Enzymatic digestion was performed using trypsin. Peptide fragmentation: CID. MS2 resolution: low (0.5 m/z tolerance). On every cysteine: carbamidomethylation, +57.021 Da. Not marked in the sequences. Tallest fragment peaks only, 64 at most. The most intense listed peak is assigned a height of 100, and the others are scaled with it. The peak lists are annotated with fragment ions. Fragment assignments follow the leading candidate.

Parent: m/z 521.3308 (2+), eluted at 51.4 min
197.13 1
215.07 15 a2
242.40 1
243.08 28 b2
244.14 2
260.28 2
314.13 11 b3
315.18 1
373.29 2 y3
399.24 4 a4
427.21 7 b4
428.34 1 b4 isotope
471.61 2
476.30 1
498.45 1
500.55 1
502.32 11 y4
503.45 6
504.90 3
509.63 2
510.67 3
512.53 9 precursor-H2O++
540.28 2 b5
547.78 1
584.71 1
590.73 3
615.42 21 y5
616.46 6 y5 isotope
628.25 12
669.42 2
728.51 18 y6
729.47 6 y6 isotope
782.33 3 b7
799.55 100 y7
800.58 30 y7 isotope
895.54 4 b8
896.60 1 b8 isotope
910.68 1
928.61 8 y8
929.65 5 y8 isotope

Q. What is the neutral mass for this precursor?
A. 1040.647 Da, obtained as 2 × (m/z − 1.00728).

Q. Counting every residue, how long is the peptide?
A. A total of 9 residues.

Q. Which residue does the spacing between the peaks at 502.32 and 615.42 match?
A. The residue mass of leucine or isoleucine (L/I) is 113.08, which matches the gap of 113.10.

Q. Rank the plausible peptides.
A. IEALIELLK, near certain, 99%

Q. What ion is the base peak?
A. The m/z 799.55 peak is y7, meaning the last 7 residues (ALIELLK), charge 1+.

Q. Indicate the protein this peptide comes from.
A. Acetolactate synthase small subunit (ilvH, P37252), residues 132 to 140.

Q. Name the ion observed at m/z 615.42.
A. The signal at m/z 615.42 is annotated y5: the last 5 residues (IELLK), charge 1+.

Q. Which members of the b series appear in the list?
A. b2, b3, b4, b5, b7 and b8.